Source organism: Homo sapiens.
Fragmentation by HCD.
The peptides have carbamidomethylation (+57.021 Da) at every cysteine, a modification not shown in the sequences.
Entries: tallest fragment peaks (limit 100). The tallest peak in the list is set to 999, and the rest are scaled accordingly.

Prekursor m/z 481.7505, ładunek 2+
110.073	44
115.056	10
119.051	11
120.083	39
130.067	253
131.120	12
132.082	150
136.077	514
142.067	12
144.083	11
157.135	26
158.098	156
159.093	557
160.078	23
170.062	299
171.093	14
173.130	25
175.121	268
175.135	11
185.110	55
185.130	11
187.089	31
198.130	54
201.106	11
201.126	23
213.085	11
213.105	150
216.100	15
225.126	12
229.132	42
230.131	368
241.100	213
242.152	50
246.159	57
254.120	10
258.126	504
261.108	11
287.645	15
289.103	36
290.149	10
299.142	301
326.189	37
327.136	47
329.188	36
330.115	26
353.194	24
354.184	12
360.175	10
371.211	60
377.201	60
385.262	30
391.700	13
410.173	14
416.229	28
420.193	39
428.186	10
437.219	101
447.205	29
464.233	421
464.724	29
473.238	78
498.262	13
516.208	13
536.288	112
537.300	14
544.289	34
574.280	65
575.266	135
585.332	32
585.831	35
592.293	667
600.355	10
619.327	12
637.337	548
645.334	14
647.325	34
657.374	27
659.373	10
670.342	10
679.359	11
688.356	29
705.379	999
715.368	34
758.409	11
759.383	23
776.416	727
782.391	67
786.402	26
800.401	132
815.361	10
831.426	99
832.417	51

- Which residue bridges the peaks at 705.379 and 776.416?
  That is a gap of 71.037, so it matches alanine (A) (residue mass 71.037).

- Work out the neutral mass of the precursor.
  Take the m/z, subtract 1.00728, multiply what remains by 2, and you get 961.486 Da.

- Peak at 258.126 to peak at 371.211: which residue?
  The gap is 113.085, which matches leucine or isoleucine (L/I), residue mass 113.084.

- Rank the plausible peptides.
  1. WAIQSMAR: 0.99

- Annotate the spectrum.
  175.121 → y1
246.159 → y2
377.201 → y3
464.233 → y4
592.293 → y5
705.379 → y6
353.194 → y6^2
776.416 → y7
258.126 → b2
371.211 → b3
229.132 → y2-NH3
360.175 → y3-NH3
447.205 → y4-NH3
574.280 → y5-H2O
575.266 → y5-NH3
287.645 → y5-H2O^2
688.356 → y6-NH3
758.409 → y7-H2O
759.383 → y7-NH3
230.131 → a2
473.238 → parent-NH3^2
157.135 → internal AI-CO
185.130 → internal AI
216.100 → internal QS
242.152 → internal IQ
329.188 → internal IQS
159.093 → Imm-W

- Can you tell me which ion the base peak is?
  Peak m/z 705.379 -> y6: the last 6 residues (IQSMAR), charge 1+.

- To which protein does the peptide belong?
  Autoimmune regulator (AIRE, O43918), residues 531 to 538.